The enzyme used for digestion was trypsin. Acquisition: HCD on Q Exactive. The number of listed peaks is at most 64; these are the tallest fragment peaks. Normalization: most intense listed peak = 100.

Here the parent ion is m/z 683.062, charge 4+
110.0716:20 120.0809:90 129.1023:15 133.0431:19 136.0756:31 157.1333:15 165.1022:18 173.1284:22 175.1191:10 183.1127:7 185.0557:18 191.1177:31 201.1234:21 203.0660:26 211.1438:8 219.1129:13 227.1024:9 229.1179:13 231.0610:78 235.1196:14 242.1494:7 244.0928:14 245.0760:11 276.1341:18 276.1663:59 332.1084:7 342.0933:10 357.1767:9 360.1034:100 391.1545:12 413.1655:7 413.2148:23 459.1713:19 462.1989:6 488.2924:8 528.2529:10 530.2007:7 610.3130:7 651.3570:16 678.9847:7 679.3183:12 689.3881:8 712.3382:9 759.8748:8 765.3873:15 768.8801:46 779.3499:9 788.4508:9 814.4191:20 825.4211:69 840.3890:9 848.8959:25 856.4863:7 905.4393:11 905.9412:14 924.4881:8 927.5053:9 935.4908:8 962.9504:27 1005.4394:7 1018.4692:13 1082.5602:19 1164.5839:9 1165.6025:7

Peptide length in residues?
Number of residues: 24.

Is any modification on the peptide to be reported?
Yes. What should be reported: carbamidomethylation on C10.

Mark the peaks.
360.10: b3
120.08: imm(F)
231.06: b2
825.42: y7
276.17: y2
768.88: y14^2
191.12: AF-28 internal
136.08: imm(Y)
962.95: y17^2
203.07: a2
848.90: y15^2
413.21: y7^2
173.13: TV-28 internal
201.12: TV internal
110.07: imm(H)
1082.56: y10
459.17: b4
133.04: imm(C(cam))
276.13: FQ internal
244.09: QD internal
905.94: y16^2 13C
219.11: AF internal
1018.47: y18-17^2
229.12: EV internal
245.08: DE internal
905.44: y16^2
175.12: y1
528.25: y4
342.09: b3-18
840.39: y15-17^2
357.18: QDL internal
759.87: y14-18^2
924.49: y8
610.31: y11^2
332.11: a3
183.11: TV-18 internal
462.20: AFQD internal

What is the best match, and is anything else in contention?
DDEVAFQDLC[+57.0215]PYGHGTVPSLHDTR
Posterior probability: 99%
Not ruled out: -

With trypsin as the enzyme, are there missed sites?
The peptide contains none.

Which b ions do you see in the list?
b2, b3 and b4.